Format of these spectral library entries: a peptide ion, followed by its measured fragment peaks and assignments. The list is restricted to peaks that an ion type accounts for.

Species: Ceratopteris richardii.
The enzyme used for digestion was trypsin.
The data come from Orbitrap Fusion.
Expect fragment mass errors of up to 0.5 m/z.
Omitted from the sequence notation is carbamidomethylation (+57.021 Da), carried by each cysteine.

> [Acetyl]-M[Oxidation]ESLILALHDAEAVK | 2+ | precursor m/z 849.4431
319.05	243	b2+
429.12	327	y4-NH3+
499.18	175	y5-H2O+
500.98	615	b4-H2O+
519.05	172	b4+
632.28	882	y6+ or b5+
691.24	439	b12++
745.13	275	b6+
755.11	392	y14++
769.19	999	y7+
770.24	343	y7+ isotope
816.35	333	b7+
840.54	460	precursor-H2O++
882.31	270	y8+
883.27	176	y8+ isotope
953.13	664	y9+
954.16	417	y9+ isotope
1066.35	740	y10+ or b9+
1179.47	491	y11+
1551.35	339	b14+
1552.54	263	b14+ isotope
Probability correct: 99%

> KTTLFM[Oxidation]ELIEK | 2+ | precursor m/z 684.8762
502.20	150	y4+
570.25	227	y9++
591.23	97	b5+
631.21	96	y5+
675.47	999	precursor-H2O++
738.12	89	b6+
778.23	82	y6+
867.33	102	b7+
925.25	336	y7+
926.28	124	y7+ isotope
962.30	107	b8-H2O+
980.27	96	b8+
1020.27	170	y8-H2O+
1038.37	85	y8+
1075.31	108	b9-H2O+
1093.33	281	b9+
1094.25	148	b9+ isotope
1139.37	290	y9+
1222.32	301	b10+
1223.34	186	b10+ isotope
1240.28	506	y10+
1241.32	312	y10+ isotope
Probability correct: 99%

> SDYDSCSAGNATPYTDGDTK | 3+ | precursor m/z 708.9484
248.08	42	y2+
565.14	132	b11++
592.16	105	y11++
611.43	121	y12-H2O++
615.18	624	b12++
636.20	86	y6+
690.31	190	y14-H2O++
699.27	257	y14++
700.18	355	a6+
799.22	53	y7+
813.87	110	y16-H2O++
871.43	129	y17-H2O++
886.17	45	b8+
896.16	999	y8+
897.22	474	y8+ isotope
997.21	96	y9+
Probability correct: 99%